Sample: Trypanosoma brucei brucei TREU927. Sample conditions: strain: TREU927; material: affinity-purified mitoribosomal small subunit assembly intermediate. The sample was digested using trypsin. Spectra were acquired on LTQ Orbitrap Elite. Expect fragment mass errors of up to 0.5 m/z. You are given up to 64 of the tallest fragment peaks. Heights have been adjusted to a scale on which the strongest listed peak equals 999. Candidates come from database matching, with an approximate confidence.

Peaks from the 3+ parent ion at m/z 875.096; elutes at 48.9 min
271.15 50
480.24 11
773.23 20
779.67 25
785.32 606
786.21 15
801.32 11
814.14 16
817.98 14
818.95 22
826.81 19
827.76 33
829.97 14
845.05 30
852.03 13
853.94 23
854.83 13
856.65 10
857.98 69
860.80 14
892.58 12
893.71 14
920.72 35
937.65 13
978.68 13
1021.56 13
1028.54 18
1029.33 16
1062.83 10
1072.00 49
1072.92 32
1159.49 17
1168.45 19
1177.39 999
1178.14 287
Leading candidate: NGVPLSTDGEPVSSYLDGLNQPHAR
Match probability: 90%
Molecular formula: C112H175N33O40; Share of listed intensity explained: 69%; Backbone bonds with an ion: 4 of 24; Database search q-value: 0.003; Taxon: Trypanosoma brucei; Residues whose order the peaks leave open: N1-V3, P4-L5, S6-D8, G9-E10, P11-R25
Peaks accounted for: {"y15++": 827.76, "y17++": 920.72, "y20++": 1072.00, "y22++": 1177.39, "y22+++": 785.32, "b3+": 271.15}